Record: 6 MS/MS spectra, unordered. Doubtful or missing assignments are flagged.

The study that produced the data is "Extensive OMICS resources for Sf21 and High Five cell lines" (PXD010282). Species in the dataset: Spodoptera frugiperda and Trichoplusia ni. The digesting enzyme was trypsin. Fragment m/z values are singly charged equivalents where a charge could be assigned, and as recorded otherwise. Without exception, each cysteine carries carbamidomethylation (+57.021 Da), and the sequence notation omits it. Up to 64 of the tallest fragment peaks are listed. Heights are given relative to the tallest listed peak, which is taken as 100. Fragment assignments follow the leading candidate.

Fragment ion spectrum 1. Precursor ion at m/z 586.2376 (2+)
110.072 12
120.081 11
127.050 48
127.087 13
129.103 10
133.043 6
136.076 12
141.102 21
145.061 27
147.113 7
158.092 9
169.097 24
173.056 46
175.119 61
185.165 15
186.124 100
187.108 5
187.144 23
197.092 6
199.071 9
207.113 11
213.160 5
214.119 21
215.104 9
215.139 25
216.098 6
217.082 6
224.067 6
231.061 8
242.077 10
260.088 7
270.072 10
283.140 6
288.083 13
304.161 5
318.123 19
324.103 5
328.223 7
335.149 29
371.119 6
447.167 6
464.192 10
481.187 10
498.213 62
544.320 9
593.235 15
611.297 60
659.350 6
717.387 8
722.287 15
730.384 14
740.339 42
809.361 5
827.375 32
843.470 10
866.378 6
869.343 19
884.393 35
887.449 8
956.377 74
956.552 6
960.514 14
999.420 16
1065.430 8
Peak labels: 498.213 -> y3+ | 175.119 -> y1+ | 611.297 -> y4+ | 173.056 -> b2+ | 740.339 -> y5+ | 884.393 -> y7+ | 827.375 -> y6+ | 335.149 -> y2+ | 145.061 -> a2+ | 318.123 -> y2-NH3+ | 999.420 -> y8+ | 288.083 -> b3+ | 136.076 -> Imm-Y | 270.072 -> b3-H2O+ | 481.187 -> y3-NH3+ | 158.092 -> y1-NH3+ | 199.071 -> int(SE-H2O) | 231.061 -> int(DD) | 260.088 -> a3+ | 217.082 -> int(SE) | 133.043 -> Imm-C(cam) | 866.378 -> y7-H2O+ | 324.103 -> int(YC) | 809.361 -> y6-H2O+
Best hit: GDDGSELYCR (99%)

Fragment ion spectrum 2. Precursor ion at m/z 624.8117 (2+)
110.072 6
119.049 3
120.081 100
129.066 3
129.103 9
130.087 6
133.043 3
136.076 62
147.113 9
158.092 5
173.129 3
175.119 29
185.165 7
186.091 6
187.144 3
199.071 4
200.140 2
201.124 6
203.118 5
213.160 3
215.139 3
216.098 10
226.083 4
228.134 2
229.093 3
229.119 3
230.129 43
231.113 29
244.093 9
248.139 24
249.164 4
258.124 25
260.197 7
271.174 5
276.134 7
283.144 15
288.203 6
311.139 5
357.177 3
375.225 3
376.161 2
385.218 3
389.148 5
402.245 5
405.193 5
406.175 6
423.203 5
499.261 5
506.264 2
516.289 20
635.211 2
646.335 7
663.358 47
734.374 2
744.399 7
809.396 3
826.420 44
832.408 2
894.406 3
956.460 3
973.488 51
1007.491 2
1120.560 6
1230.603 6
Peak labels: 120.081 -> Imm-F | 136.076 -> Imm-Y | 973.488 -> y7+ | 663.358 -> y5+ | 826.420 -> y6+ | 175.119 -> y1+ | 258.124 -> b2-H2O+ | 248.139 -> a2+ | 516.289 -> y4+ | 283.144 -> int(FY-CO) | 276.134 -> b2+ | 646.335 -> y5-NH3+ | 1120.560 -> y8+ | 406.175 -> b3-NH3+ | 288.203 -> y2+ | 499.261 -> y4-NH3+ | 405.193 -> b3-H2O+ | 402.245 -> y3+ | 423.203 -> b3+ | 271.174 -> y2-NH3+ | 311.139 -> int(FY) | 158.092 -> y1-NH3+ | 956.460 -> y7-NH3+ | 385.218 -> y3-NH3+ | 809.396 -> y6-NH3+ | 229.093 -> int(NN) | 376.161 -> int(FNN) | 228.134 -> int(NL) | 200.140 -> int(NL-CO)
Best hit: QFFYFNNLR (99%)

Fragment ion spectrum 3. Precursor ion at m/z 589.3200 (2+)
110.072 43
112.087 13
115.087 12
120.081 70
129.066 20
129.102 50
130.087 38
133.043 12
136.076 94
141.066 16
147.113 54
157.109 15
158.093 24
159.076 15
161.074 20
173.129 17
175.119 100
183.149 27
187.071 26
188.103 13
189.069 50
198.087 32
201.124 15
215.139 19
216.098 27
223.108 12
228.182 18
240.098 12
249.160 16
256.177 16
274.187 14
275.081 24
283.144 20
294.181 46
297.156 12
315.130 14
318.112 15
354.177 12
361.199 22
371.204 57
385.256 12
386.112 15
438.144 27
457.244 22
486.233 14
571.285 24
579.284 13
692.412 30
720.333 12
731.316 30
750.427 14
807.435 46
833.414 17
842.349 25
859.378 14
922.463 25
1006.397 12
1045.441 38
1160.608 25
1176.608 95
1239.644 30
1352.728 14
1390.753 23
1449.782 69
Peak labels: 175.119 -> y1+ | 120.081 -> Imm-F | 371.204 -> b3+ | 807.435 -> y6+ | 922.463 -> y7+ | 158.093 -> y1-NH3+ | 228.182 -> a2+ | 256.177 -> b2+ | 157.109 -> y1-H2O+ | 112.087 -> Imm-R-NH3 | 354.177 -> b3-NH3+
Best hit: RVDFDELKR (80%)

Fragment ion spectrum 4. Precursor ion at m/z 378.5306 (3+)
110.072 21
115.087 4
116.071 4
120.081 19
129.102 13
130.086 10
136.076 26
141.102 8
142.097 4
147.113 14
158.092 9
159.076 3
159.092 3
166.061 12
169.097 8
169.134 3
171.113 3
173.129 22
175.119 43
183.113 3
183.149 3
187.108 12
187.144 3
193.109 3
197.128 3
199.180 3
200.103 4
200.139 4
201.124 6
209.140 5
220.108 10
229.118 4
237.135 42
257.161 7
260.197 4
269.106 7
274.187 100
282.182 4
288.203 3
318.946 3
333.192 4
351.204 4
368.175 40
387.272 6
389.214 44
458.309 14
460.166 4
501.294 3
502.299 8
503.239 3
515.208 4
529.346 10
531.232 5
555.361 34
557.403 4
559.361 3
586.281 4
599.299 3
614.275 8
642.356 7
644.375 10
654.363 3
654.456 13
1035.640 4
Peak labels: 274.187 -> y2+ | 389.214 -> y3+ | 175.119 -> y1+ | 237.135 -> b2+ | 368.175 -> b3+ | 136.076 -> Imm-Y | 110.072 -> Imm-H | 158.092 -> y1-NH3+ | 502.299 -> y4+ | 614.275 -> b5-H2O+ | 257.161 -> y2-NH3+ | 269.106 -> int(HM) | 201.124 -> int(LD-CO) | 209.140 -> a2+ | 229.118 -> int(LD)
Best hit: VHMYTLDVR (99%)

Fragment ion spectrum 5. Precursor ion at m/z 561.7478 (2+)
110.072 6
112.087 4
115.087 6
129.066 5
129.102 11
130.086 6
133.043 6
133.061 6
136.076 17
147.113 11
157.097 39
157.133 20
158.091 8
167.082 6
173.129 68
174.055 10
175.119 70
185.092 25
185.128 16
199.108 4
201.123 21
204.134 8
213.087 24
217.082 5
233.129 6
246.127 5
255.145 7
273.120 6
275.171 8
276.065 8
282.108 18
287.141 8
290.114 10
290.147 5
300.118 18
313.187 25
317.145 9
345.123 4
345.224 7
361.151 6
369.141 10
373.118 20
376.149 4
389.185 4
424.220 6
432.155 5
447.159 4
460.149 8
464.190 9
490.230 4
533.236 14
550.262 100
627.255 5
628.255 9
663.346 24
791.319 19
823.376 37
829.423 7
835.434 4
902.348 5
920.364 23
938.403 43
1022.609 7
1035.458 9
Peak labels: 550.262 -> y4+ | 175.119 -> y1+ | 938.403 -> y7+ | 157.097 -> a2+ | 823.376 -> y6+ | 185.092 -> b2+ | 663.346 -> y5+ | 213.087 -> int(PD) | 373.118 -> int(PDC) | 282.108 -> b3-H2O+ | 300.118 -> b3+ | 136.076 -> Imm-Y | 533.236 -> y4-NH3+ | 1035.458 -> y8+ | 276.065 -> int(DC) | 460.149 -> b4+ | 158.091 -> y1-NH3+ | 273.120 -> y2-NH3+ | 133.043 -> Imm-C(cam) | 167.082 -> b2-H2O+ | 432.155 -> a4+ | 290.147 -> y2+ | 376.149 -> int(PYD) | 112.087 -> Imm-R-NH3
Best hit: SPDCLPYDR (99%)

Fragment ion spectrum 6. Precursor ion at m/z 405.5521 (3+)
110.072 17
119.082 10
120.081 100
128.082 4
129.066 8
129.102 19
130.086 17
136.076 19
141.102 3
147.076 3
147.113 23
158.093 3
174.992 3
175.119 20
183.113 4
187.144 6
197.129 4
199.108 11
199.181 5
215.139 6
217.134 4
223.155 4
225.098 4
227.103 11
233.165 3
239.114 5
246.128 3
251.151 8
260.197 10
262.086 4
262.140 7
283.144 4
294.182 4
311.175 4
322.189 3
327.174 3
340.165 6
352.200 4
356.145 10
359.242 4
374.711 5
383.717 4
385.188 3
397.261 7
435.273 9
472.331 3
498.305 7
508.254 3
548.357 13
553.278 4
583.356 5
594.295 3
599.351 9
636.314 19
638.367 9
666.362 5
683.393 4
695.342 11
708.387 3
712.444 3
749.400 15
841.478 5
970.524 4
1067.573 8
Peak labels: 120.081 -> Imm-F | 147.113 -> y1+ | 129.102 -> y1-H2O+ | 110.072 -> Imm-H | 130.086 -> y1-NH3+ | 356.145 -> int(PEE) | 260.197 -> y2+ | 599.351 -> y5+ | 1067.573 -> y9+ | 498.305 -> y4+ | 397.261 -> y3+ | 841.478 -> y7+ | 217.134 -> a2+ | 352.200 -> int(THL) | 970.524 -> y8+ | 712.444 -> y6+
Best hit: FPEELTTHLK (99%)